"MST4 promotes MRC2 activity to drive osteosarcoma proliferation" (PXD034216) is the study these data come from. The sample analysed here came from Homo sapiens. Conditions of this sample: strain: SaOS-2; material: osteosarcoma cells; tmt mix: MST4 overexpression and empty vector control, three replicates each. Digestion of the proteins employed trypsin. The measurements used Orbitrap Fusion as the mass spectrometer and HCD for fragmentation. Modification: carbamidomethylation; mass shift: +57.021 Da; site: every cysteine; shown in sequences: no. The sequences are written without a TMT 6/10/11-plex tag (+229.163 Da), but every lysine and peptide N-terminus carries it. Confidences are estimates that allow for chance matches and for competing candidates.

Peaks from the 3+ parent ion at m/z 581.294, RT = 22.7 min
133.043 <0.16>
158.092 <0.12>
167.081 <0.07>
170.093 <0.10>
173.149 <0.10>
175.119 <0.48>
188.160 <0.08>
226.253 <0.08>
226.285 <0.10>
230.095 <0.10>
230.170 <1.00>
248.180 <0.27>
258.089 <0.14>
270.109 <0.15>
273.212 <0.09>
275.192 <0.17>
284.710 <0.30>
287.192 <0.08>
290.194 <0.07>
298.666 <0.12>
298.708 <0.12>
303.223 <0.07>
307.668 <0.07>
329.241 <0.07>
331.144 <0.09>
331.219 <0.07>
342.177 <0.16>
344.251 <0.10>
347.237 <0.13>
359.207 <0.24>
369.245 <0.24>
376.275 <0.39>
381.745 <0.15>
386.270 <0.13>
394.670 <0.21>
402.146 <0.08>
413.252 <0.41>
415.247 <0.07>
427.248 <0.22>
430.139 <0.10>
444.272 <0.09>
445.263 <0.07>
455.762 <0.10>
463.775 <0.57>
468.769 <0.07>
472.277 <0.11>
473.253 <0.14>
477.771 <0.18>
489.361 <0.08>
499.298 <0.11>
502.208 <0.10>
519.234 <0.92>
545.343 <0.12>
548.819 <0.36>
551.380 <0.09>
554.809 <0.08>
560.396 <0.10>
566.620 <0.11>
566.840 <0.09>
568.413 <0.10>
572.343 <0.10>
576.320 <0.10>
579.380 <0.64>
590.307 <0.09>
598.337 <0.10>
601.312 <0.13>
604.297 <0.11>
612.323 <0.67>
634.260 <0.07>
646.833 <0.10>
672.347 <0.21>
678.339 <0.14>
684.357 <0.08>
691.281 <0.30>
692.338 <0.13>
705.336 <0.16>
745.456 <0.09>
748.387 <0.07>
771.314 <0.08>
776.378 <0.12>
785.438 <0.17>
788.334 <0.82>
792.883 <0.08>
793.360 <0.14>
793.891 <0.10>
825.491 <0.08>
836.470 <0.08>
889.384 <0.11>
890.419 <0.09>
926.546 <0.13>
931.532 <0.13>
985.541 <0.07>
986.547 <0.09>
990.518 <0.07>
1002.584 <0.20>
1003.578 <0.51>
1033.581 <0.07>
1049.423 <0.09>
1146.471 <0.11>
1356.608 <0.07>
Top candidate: RPLPCTPGDCPSR - 99%
Chemical formula: C69[13C]4H121N22[15N]O22S2
Calculated mass: 1740.8602 Da
Explained intensity: 46%
Backbone bonds with an ion: 10 of 12
Observed mass: 1740.860 Da
Order not fixed by the main ion series: P2-L3, P11-S12
Interpreted peaks: immonium C(cam) 133.043 | y1-17 158.092 | y1 175.119 | cleaved tag 230.170 | int(PGD) 270.109 | b3-17^2+ 290.194 | b3^2+ 298.708 | y3-17 342.177 | b4^2+ 347.237 | y3 359.207 | b1 386.270 | y7^2+ 394.670 | b5^2+ 427.248 | int(PGDC) 430.139 | b6-18^2+ 468.769 | b6^2+ 477.771 | y4-17 502.208 | y4 519.234 | b8^2+ 554.809 | a3 568.413 | b3-17 579.380 | b9^2+ 612.323 | y5 634.260 | y6 691.281 | b10^2+ 692.338 | y7-17 771.314 | y7 788.334 | b5-17 836.470 | y8 889.384 | b7-18 1033.581 | y10 1146.471 | y12 1356.608